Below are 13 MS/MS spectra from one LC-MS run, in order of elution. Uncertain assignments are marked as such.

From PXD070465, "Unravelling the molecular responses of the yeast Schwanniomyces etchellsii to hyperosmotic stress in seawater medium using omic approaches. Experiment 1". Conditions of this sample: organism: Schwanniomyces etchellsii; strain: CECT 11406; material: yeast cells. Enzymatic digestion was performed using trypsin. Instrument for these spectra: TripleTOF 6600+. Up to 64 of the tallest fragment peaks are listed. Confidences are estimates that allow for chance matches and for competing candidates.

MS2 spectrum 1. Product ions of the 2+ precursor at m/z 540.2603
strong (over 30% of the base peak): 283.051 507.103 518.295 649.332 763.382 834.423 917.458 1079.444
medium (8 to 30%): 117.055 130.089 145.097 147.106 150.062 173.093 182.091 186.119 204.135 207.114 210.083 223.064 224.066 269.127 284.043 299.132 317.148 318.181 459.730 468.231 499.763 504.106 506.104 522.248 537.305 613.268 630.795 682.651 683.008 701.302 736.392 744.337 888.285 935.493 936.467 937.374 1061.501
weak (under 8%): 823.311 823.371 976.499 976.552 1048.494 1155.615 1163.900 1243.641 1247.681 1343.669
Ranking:
- GSTANMSLGGGK (prob. 99%)
Intensity explained: 46%; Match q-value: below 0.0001
Peak identities:
mz,ion
130.089,y1-17
145.097,internal-TA-28
173.093,internal-TA
204.135,y2
299.132,b4-18
317.148,b4
318.181,y4
459.730,y10-17(2+)
468.231,y10(2+)
518.295,y6
649.332,y7
744.337,b8-18
763.382,y8
834.423,y9
917.458,y10-18

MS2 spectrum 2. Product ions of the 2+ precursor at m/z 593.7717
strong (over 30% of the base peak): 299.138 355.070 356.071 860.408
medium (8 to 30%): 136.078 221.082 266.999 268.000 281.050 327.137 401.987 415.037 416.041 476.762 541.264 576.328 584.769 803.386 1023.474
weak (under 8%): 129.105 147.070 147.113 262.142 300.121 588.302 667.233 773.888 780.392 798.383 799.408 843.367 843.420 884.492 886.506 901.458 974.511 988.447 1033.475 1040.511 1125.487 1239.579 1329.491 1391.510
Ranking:
- YYGGNEQIDK (prob. 99%)
Intensity explained: 37%; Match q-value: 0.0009
Peak identities:
mz,ion
136.078,imm Y
147.113,y1
262.142,y2
299.138,a2
327.137,b2
584.769,precursor-18(2+)
667.233,b6-17
803.386,y7
860.408,y8
1023.474,y9

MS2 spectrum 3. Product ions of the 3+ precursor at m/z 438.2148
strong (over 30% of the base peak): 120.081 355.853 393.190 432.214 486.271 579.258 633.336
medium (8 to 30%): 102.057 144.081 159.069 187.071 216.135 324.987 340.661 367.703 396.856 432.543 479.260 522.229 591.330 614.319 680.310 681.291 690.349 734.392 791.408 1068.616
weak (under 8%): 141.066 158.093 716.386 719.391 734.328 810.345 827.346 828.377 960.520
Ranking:
- TRVEFTGESMR (prob. 99%)
Intensity explained: 67%; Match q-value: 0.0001
Peak identities:
mz,ion
102.057,imm E
120.081,imm F
158.093,y1-17
187.071,internal-GE
340.661,y6(2+)
393.190,y3
432.214,precursor-18(3+)
432.543,precursor-17(3+)
486.271,b4
522.229,y4
579.258,y5
633.336,b5
680.310,y6
716.386,b6-18
734.392,b6
791.408,b7
810.345,y7-17

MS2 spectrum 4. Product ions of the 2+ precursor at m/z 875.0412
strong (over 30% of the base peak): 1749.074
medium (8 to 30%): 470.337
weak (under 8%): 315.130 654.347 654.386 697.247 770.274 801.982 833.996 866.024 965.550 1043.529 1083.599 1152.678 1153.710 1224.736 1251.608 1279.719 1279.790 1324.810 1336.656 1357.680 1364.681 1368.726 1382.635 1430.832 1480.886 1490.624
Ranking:
- GVIGVVAGGGRIDKPLLK (prob. 60%)
Peak identities:
mz,ion
470.337,y4
801.982,b17(2+)
866.024,precursor-18(2+)
1153.710,y11
1224.736,y12
1749.074,precursor

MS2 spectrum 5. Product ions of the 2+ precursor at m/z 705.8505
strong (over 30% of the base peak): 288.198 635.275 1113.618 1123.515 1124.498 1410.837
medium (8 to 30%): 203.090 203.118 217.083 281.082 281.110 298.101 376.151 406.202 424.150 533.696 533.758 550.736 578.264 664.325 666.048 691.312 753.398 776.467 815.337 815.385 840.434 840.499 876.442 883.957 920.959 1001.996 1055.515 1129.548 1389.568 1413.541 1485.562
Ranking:
- HC[Carbamidomethyl]AHEFILDLR (prob. 90%)
Intensity explained: 16%; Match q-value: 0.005
Peak identities:
mz,ion
298.101,b2
776.467,y6
1113.618,y9
1123.515,b9

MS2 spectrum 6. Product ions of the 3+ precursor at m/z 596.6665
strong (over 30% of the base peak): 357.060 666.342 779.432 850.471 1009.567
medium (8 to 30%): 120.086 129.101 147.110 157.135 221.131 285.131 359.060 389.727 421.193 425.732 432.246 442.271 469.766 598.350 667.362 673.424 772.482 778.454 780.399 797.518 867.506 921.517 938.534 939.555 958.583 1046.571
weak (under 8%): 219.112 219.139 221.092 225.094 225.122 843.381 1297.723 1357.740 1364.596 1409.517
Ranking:
- TSILAAANPVGGRYNRK (prob. 60%)
Peak identities:
mz,ion
129.101,y1-18
425.732,y7(2+)
850.471,y7
921.517,b10-17
938.534,b10
1046.571,y9

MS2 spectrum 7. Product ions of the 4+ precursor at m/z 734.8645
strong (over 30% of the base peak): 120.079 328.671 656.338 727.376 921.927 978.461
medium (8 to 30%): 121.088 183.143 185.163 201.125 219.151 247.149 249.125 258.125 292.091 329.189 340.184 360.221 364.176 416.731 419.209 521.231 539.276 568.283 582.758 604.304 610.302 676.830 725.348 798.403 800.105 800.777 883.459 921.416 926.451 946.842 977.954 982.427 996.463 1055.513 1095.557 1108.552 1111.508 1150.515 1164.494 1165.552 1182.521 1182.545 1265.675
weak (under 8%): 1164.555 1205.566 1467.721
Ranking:
- ASEATQHEQISVAATFPIEQAAPESAPR (prob. 90%)
Intensity explained: 36%; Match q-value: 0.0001
Peak identities:
mz,ion
120.079,imm F
328.671,y6(2+)
582.758,b11-18(2+)
656.338,y6
676.830,b13(2+)
727.376,y7
798.403,y8
982.427,b9
1055.513,y10
1182.545,b11

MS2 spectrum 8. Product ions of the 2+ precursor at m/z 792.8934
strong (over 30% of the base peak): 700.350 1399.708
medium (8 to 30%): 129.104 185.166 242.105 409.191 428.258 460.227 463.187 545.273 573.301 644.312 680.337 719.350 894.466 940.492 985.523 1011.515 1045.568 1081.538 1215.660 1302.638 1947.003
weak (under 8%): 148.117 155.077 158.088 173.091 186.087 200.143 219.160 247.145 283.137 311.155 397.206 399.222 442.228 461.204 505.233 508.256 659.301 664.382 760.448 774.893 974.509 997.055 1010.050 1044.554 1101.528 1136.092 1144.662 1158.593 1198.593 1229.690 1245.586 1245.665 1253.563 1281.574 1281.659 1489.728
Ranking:
- NAPGSFALFGGNSFAK (prob. 90%)
Intensity explained: 40%; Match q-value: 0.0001
Peak identities:
mz,ion
186.087,b2
283.137,b3
573.301,internal-PGSFAL
680.337,y7
700.350,y14(2+)
940.492,y9
1011.515,y10
1158.593,y11
1302.638,y13
1399.708,y14

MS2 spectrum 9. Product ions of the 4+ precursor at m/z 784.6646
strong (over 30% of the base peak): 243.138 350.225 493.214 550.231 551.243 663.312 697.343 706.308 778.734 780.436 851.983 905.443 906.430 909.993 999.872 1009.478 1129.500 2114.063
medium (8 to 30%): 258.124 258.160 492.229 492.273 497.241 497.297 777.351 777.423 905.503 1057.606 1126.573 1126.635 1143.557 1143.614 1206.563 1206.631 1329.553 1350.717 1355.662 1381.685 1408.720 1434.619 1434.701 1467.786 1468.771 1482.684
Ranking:
- VHIPIETALKDAGLTAADIDSVELIGGC[Carbamidomethyl]TR (prob. 90%)
Intensity explained: 33%; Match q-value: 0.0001
Peak identities:
mz,ion
258.160,y2-18
493.214,y4
550.231,y5
663.312,y6
780.436,b15(2+)
905.443,y8
1206.563,y11
1350.717,b27(2+)
1434.701,y13
2114.063,b21-18

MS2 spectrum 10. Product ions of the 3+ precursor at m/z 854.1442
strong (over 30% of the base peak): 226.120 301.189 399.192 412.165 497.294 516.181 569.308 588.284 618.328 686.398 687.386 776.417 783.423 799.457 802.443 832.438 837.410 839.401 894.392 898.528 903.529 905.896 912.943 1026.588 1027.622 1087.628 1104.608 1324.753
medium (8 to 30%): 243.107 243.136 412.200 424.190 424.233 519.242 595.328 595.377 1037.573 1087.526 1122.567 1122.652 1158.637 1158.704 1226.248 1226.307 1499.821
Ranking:
- QQALQVNIAAAQGLQQVLASNLGPK (prob. 90%)
Intensity explained: 21%; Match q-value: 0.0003
Peak identities:
mz,ion
301.189,y3
569.308,b5
799.457,y8
898.528,y9
1026.588,y10
1037.573,b10
1324.753,y13

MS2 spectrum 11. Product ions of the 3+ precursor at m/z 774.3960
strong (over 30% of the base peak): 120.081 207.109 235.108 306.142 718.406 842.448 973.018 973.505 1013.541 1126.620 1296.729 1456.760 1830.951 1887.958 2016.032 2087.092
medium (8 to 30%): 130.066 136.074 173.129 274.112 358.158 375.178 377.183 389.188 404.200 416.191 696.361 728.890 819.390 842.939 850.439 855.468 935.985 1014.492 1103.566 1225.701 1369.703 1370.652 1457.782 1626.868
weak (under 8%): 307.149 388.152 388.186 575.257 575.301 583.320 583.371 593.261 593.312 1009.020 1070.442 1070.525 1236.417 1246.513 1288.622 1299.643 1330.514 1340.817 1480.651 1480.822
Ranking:
- SFAAGGFGGIC[Carbamidomethyl]AVLTGHPFDLVK (prob. 99%)
Intensity explained: 64%; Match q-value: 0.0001
Peak identities:
mz,ion
120.081,imm F
207.109,a2
235.108,b2
306.142,b3
377.183,b4
416.191,b5-18
696.361,y21(3+)
718.406,y6
728.890,y13(2+)
842.448,y16(2+)
855.468,y7
935.985,y18-17(2+)
973.018,y19(2+)
1013.541,y9
1126.620,y10
1225.701,y11
1296.729,y12
1456.760,y13
1626.868,y15
1830.951,y17
1887.958,y18
2016.032,y20
2087.092,y21

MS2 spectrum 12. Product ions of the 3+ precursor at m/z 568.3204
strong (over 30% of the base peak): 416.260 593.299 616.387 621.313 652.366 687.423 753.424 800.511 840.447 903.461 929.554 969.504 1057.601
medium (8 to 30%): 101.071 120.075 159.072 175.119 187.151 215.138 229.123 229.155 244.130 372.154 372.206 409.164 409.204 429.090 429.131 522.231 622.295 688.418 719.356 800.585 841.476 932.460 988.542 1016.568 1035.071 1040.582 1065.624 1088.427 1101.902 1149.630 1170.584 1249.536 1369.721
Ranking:
- TLFANVQEIATVLQR (prob. 99%)
Intensity explained: 41%; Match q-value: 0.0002
Peak identities:
mz,ion
101.071,imm Q
175.119,y1
215.138,b2
416.260,y3
616.387,y5
687.423,y6
800.511,y7
903.461,b8
929.554,y8
1040.582,y9-17
1057.601,y9

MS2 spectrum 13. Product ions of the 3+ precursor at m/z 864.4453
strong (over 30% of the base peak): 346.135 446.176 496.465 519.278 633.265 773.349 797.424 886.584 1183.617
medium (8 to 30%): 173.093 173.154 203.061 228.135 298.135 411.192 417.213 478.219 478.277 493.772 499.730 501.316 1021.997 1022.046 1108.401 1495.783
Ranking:
- LGC[Carbamidomethyl]DVDIPQPTLVSNYLVDGFLR (prob. 60%)
Peak identities:
mz,ion
446.176,b4
773.349,b7
797.424,y14(2+)
1183.617,y10